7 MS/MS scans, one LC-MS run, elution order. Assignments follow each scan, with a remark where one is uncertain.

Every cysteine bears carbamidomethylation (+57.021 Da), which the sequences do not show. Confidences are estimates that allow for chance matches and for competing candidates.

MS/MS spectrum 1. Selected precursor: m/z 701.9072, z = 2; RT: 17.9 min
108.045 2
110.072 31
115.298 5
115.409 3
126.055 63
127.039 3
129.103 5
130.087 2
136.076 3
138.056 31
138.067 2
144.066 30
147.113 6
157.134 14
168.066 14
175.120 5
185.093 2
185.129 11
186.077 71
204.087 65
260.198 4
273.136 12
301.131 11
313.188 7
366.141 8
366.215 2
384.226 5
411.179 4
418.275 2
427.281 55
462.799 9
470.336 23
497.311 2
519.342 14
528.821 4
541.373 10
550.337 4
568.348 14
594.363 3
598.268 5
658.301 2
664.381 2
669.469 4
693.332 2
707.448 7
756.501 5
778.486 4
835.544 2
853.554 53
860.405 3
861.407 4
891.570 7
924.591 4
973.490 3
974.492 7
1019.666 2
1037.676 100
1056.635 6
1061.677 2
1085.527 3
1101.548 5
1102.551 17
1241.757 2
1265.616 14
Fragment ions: y1 +K = 147.113, y2 +L = 260.198, y4 +PI = 470.336, y5 +A = 541.373, y6 +K = 669.469, y7 +S = 756.501, y8 +P = 853.554, y8++ = 427.281, y9 +A = 924.591, y9++ = 462.799, b2 +IA = 185.129, b5 +PSK = 497.311, b6 +A = 568.348, b8 +PI = 778.486, b9 +L = 891.570, y1-H2O = 129.103, y1-NH3 = 130.087, y8-H2O = 835.544, y8-H2O++ = 418.275, b6-H2O = 550.337, a2 = 157.134, HexNAc fragment = 138.056, HexNAc fragment = 144.066, HexNAc-2H2O = 168.066, HexNAc-H2O = 186.077, HexNAc = 204.087, HexHexNAc = 366.141, Y0++ = 519.342, Y0 = 1037.676, internal-PS = 185.093, internal-PSK = 313.188, internal-APSK = 384.226, internal-PSKAPI = 594.363
Putative peptide: IAPS(+365.13)KAPILK (90%)

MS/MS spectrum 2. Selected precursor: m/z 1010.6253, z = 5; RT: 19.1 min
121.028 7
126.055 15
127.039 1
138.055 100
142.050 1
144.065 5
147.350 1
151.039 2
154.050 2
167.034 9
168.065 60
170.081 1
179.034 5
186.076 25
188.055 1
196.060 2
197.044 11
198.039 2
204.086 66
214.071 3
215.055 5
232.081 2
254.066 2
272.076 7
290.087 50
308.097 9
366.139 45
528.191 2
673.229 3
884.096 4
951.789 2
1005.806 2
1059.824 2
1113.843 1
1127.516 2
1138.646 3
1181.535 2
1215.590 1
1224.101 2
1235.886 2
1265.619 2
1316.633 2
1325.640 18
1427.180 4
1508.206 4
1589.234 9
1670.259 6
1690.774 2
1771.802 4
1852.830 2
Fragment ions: no ion series assigned
Putative peptide: none found

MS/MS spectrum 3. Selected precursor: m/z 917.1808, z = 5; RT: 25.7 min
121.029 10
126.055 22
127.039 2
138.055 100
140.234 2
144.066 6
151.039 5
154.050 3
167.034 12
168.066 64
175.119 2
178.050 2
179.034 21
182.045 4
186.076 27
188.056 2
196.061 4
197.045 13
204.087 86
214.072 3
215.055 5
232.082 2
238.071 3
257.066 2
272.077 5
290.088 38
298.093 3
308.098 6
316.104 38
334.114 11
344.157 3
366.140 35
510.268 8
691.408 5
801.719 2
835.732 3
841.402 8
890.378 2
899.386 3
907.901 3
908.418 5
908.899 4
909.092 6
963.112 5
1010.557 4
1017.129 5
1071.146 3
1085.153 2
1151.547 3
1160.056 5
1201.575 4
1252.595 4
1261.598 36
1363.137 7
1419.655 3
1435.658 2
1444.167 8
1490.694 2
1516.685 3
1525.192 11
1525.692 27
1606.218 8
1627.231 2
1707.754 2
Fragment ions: no ion series assigned
Putative peptide: unknown

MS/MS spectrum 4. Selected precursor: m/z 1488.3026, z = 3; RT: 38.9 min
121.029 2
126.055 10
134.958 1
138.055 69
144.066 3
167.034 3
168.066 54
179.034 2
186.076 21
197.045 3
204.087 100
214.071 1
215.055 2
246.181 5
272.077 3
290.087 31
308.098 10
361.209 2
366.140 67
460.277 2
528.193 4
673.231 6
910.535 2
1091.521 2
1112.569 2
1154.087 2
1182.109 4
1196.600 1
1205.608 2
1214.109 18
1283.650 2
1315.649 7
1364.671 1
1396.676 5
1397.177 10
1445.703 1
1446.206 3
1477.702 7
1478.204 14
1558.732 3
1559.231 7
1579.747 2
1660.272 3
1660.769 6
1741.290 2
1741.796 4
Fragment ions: no ion series assigned
Putative peptide: unknown

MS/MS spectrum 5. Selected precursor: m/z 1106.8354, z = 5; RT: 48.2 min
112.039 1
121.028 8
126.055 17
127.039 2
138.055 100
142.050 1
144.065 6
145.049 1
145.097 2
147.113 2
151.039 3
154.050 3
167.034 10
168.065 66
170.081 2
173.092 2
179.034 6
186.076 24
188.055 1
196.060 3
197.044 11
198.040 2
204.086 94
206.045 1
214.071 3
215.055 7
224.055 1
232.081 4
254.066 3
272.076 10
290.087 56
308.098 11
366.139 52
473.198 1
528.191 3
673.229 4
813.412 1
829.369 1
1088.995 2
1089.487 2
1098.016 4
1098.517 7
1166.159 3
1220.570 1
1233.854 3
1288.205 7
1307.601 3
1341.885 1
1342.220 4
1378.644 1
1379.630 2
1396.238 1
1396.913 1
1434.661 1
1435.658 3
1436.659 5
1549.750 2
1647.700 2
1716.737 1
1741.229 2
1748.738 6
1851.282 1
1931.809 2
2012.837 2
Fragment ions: no ion series assigned
Putative peptide: unassigned

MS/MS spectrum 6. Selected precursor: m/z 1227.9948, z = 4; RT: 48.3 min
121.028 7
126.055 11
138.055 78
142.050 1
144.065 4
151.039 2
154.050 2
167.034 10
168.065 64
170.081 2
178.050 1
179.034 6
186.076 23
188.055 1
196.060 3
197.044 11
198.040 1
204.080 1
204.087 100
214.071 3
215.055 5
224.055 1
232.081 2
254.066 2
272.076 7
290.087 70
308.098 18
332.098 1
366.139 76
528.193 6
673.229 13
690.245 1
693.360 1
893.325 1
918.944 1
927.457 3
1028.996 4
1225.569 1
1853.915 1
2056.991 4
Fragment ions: no ion series assigned
Putative peptide: none found

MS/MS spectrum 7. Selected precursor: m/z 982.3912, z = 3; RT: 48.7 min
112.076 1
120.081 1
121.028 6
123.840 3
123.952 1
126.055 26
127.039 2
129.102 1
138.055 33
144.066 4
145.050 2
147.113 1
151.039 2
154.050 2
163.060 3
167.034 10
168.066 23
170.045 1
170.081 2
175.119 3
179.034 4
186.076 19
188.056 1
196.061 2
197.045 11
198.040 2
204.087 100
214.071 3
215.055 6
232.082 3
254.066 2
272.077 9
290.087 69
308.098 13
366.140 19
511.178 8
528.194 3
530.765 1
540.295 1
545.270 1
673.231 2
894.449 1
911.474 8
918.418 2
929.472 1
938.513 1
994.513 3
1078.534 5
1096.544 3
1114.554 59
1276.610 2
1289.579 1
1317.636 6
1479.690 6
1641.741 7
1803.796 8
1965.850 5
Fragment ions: y1 +R = 175.119, y4 +FAF = 540.295, HexNAc fragment = 138.055, HexNAc fragment = 144.066, HexNAc-2H2O = 168.066, HexNAc-H2O = 186.076, HexNAc = 204.087, NeuGc-H2O = 290.087, NeuGc = 308.098, HexHexNAc = 366.140, Hex2HexNAc = 528.194, Y0 = 911.474, Y1 = 1114.554, Y2 = 1317.636, Y3 = 1479.690, Y4 = 1641.741, Y5 = 1803.796, immonium F = 120.081
Putative peptide: N(+2033.68)GSLFAFR (90%)

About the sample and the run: The origin of the sample is Mus musculus. Sample details: material: blood plasma. Digest: trypsin. Tandem mass spectra were obtained by HCD.